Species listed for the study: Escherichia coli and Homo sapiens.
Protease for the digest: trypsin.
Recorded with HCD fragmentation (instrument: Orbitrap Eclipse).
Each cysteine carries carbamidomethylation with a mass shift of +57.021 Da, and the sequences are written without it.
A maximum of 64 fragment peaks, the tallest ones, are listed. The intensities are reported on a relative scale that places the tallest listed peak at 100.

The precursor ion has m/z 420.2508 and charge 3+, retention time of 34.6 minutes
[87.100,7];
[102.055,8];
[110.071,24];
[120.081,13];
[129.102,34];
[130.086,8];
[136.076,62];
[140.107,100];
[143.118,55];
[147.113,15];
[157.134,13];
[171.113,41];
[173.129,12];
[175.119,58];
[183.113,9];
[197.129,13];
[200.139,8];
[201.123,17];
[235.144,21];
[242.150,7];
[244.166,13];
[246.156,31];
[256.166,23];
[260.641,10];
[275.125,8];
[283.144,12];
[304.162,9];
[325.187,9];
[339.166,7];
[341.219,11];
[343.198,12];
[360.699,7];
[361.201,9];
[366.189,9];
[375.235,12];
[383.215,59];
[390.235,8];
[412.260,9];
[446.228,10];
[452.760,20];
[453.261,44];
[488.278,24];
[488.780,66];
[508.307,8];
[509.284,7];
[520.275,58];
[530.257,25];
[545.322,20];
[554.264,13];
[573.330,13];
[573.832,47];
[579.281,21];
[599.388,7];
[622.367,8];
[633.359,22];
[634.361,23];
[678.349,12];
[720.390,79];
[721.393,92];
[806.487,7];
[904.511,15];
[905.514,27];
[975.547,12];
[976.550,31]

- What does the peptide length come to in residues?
  It contains 11 residues.

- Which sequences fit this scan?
  #1 LGLAK[+56.0262]SIHHAR 0.90

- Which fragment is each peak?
  110.071  imm(H)
143.118  a(2)
171.113  b(2)
175.119  y(1)
242.150  GLA internal
246.156  y(2)
260.641  y(4) 2+
325.187  AK[+56.0262]S-H2O internal
343.198  AK[+56.0262]S internal
360.699  y(6) 2+
366.189  y(3)-NH3
383.215  y(3)
452.760  y(7) 2+
488.278  y(8) 2+
520.275  y(4)
573.330  y(10) 2+
633.359  y(5)
720.390  y(6)
904.511  y(7)
975.547  y(8)

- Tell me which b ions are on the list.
  b2.